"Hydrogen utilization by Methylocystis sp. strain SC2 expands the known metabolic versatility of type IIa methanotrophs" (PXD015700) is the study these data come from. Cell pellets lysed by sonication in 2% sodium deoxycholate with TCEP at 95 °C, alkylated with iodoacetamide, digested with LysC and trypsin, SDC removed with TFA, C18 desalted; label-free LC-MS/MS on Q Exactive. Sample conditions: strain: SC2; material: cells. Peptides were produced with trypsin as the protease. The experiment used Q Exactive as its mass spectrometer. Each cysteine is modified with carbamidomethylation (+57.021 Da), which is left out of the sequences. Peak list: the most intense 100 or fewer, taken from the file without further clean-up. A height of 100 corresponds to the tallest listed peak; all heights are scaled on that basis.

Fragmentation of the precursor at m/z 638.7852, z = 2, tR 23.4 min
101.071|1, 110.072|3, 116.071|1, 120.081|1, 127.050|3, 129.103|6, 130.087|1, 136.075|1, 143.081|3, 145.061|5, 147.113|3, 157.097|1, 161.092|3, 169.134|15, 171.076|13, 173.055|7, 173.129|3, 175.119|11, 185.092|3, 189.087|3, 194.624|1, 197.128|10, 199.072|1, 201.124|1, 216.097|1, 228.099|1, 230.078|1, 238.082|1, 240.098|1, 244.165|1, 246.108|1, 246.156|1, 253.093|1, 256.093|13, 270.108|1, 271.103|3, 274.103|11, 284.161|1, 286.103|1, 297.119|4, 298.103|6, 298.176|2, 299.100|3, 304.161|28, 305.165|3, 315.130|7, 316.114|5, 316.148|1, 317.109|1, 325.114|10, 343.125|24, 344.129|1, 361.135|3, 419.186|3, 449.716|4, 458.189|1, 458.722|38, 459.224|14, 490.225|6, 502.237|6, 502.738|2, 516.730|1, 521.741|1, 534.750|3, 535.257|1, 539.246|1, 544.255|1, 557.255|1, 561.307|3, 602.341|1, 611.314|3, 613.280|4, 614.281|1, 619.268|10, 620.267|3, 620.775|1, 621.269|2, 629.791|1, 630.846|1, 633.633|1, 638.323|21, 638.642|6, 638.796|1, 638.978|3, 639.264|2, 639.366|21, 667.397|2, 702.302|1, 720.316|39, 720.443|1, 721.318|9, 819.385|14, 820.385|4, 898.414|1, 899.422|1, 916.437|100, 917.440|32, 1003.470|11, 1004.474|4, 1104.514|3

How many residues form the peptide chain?
Residue count: 12.

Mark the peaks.
m/z 175.12: y_1
m/z 304.16: y_2
m/z 419.19: y_3
m/z 490.23: y_4
m/z 619.27: y_5
m/z 720.32: y_6
m/z 819.39: y_7
m/z 916.44: y_8
m/z 458.72: y_8++
m/z 1003.47: y_9
m/z 502.24: y_9++
m/z 1104.51: y_10
m/z 173.06: b_2
m/z 274.10: b_3
m/z 361.14: b_4
m/z 458.19: b_5
m/z 557.26: b_6
m/z 702.30: y_6-H2O
m/z 449.72: y_8-H2O++
m/z 256.09: b_3-H2O
m/z 343.13: b_4-H2O
m/z 539.25: b_6-H2O
m/z 145.06: a_2
m/z 246.11: a_3
m/z 157.10: int. SP-CO
m/z 161.09: int. TS-CO
m/z 169.13: int. PV-CO
m/z 171.08: int. TS-H2O
m/z 173.13: int. VT-CO
m/z 185.09: int. SP
m/z 189.09: int. TS
m/z 197.13: int. PV
m/z 201.12: int. VT
m/z 284.16: int. SPV
m/z 298.10: int. EAD-H2O
m/z 298.18: int. PVT
m/z 316.11: int. EAD
m/z 613.28: int. PVTEAD
m/z 305.17: y_2 13C
m/z 344.13: b_4-H2O 13C
m/z 459.22: y_8++ 13C
m/z 502.74: y_9++ 13C
m/z 614.28: int. PVTEAD 13C
m/z 620.27: y_5 13C
m/z 621.27: y_5 13C2
m/z 721.32: y_6 13C
m/z 820.39: y_7 13C
m/z 917.44: y_8 13C
m/z 1004.47: y_9 13C

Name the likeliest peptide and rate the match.
GDTSPVTEADER, 99%

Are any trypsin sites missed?
No, none.

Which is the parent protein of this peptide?
3'(2'),5'-bisphosphate nucleotidase CysQ (cysQ, A0ABX6EHP0, Methylocystis rosea), residues 49 to 60.